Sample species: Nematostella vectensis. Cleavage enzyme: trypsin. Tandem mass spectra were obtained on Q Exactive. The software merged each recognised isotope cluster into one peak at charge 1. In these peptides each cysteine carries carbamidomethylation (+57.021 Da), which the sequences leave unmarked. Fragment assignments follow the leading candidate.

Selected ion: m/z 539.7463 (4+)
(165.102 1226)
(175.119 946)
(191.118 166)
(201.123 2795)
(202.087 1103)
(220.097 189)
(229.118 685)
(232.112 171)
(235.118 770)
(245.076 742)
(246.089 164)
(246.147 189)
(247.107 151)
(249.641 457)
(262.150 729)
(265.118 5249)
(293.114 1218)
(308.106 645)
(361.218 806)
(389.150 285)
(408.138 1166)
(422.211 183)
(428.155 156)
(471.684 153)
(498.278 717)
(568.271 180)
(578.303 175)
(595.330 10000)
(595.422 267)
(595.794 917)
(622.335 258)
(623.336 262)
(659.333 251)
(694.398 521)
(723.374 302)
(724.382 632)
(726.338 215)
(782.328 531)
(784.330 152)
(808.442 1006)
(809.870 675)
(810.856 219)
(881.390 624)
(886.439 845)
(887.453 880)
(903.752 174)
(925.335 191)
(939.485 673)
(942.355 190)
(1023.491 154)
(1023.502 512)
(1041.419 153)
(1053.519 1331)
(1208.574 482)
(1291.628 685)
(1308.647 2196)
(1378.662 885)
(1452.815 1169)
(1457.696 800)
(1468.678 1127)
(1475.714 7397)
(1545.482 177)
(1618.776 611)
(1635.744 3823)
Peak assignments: y(5) (595.330) | y(13) (1475.714) | a(2) (265.118) | y(14) (1635.744) | internal DI-CO (201.123) | y(9) (1053.519) | b(2) (293.114) | b(3) (408.138) | y(7) (808.442) | y(1) (175.119) | y(10)++ (595.794) | y(12) (1378.662) | y(3) (361.218) | y(13)-H2O (1457.696) | internal PH (235.118) | internal ED (245.076) | y(2) (262.150) | y(4) (498.278) | y(11) (1291.628) | internal DI (229.118) | y(14)-NH3++ (809.870) | y(8) (939.485) | y(6) (694.398) | y(4)++ (249.641) | internal DIC (389.150) | y(5)-NH3 (578.303) | internal NM (246.089)
ID: YEDICPSTHNMNVPHVSR (confident, 99%)
Theoretical neutral mass: 2154.9575 Da; Matched intensity: 73%; Bond coverage: 16 of 17; Protein: Eukaryotic translation initiation factor 5A (NEMVEDRAFT_v1g176002, A7T0N1); Protein positions: 72-89; Residues whose order the peaks leave open: Y1-E2